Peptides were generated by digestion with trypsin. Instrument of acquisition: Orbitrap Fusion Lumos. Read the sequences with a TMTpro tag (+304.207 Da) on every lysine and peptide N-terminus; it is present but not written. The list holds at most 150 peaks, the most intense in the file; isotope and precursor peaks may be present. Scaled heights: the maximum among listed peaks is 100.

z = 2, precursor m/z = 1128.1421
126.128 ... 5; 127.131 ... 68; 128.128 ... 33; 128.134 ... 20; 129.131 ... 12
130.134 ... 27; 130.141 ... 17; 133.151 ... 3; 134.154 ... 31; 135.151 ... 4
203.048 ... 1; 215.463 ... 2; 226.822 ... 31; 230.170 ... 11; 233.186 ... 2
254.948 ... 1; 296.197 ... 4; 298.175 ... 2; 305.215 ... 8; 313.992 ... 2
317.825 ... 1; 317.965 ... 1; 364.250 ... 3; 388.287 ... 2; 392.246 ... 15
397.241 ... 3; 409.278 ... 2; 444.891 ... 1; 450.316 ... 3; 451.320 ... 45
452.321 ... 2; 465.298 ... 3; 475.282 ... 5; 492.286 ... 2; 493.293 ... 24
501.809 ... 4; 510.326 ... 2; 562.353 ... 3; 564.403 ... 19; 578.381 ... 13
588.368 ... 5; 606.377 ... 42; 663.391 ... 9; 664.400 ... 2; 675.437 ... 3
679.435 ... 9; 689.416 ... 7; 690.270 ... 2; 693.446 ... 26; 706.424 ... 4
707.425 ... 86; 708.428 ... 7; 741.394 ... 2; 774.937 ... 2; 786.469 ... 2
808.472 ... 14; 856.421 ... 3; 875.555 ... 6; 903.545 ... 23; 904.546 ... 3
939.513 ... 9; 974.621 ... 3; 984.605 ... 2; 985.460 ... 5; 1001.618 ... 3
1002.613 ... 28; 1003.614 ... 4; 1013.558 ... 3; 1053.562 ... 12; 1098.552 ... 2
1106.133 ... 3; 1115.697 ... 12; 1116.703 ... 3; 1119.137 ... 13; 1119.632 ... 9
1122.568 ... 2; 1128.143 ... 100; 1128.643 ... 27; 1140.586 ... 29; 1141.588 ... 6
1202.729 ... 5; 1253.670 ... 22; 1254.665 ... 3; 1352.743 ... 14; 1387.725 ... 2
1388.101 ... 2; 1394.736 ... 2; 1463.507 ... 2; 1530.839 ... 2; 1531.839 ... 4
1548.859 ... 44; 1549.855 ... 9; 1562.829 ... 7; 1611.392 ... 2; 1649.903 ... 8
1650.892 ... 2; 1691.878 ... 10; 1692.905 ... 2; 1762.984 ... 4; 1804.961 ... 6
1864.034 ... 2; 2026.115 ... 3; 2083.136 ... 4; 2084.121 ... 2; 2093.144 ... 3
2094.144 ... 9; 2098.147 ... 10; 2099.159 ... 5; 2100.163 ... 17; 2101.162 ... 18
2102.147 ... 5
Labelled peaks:
  451.320 y1
  564.403 y2
  693.446 y3
  808.472 y4
  939.513 y5
  1053.562 y6
  1140.586 y7
  1253.670 y8
  1352.743 y9
  1548.859 y11
  774.937 y11++
  1649.903 y12
  1762.984 y13
  1864.034 y14
  392.246 b1
  493.293 b2
  606.377 b3
  707.425 b4
  903.545 b6
  1002.613 b7
  1115.697 b8
  1202.729 b9
  1562.829 b12
  1691.878 b13
  1804.961 b14
  675.437 y3-H2O
  1122.568 y7-H2O
  1530.839 y11-H2O
  1531.839 y11-NH3
  475.282 b2-H2O
  588.368 b3-H2O
  689.416 b4-H2O
  786.469 b5-H2O
  984.605 b7-H2O
  364.250 a1
  465.298 a2
  578.381 a3
  875.555 a6
  974.621 a7
  1119.137 p-H2O++
  1128.143 p++
  296.197 int. PVV
  298.175 int. TPV
  397.241 int. TPVV
  409.278 int. PVVI
  305.215 whole tag
  126.128 tag reporter
  127.131 tag reporter
  128.128 tag reporter
  128.134 tag reporter
  129.131 tag reporter
  130.134 tag reporter
  130.141 tag reporter
  133.151 tag reporter
  134.154 tag reporter
  135.151 tag reporter
  452.321 y1 13C
  708.428 b4 13C
  904.546 b6 13C
  1003.614 b7 13C
  1116.703 b8 13C
  1119.632 p-H2O++ 13C
  1128.643 p++ 13C
  1141.588 y7 13C
  1254.665 y8 13C
  1549.855 y11 13C
  1650.892 y12 13C
Assignment: STLTPVVISNMDEIK (99%)
Molecular formula: C87[13C]14H173N19[15N]4O31S | Calculated mass: 2254.2740 Da | Precursor error: -1.9 ppm | Share of listed intensity explained: 83% | Order not fixed by the main ion series: P5-V6